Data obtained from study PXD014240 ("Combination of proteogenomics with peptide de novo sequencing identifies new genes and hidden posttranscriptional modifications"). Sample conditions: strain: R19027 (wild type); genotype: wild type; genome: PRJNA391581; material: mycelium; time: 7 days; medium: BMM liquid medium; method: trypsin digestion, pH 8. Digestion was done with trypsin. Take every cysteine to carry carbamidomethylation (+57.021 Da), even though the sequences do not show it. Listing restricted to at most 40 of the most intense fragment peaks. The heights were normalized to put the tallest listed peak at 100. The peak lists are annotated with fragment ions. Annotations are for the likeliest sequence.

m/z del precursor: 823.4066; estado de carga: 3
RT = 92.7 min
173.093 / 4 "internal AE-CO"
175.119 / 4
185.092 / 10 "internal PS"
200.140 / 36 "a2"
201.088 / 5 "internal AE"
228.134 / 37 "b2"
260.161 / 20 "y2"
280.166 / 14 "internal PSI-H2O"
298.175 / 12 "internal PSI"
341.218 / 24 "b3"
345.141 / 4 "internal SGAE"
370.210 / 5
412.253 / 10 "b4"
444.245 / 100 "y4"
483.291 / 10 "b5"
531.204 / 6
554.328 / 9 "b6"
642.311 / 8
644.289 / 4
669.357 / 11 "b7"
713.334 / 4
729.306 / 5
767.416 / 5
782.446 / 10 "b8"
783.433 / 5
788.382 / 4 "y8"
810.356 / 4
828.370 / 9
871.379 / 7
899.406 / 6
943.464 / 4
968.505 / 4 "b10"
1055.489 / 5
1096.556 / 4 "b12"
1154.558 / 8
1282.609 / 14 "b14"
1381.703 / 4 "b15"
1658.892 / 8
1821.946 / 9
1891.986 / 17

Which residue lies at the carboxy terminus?
Q, that is, glutamine.

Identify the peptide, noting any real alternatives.
NIIAAADLGEGADAVIDASGAEPSIQ
Probability: 0.99

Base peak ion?
m/z 444.245 represents y4, namely the last 4 residues (PSIQ), charge 1+.

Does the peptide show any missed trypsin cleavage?
No site was missed.

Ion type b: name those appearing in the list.
b2, b3, b4, b5, b6, b7, b8, b10, b12, b14 and b15.

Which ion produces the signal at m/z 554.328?
For m/z 554.328, the assignment is b6: the first 6 residues (NIIAAA), charge 1+.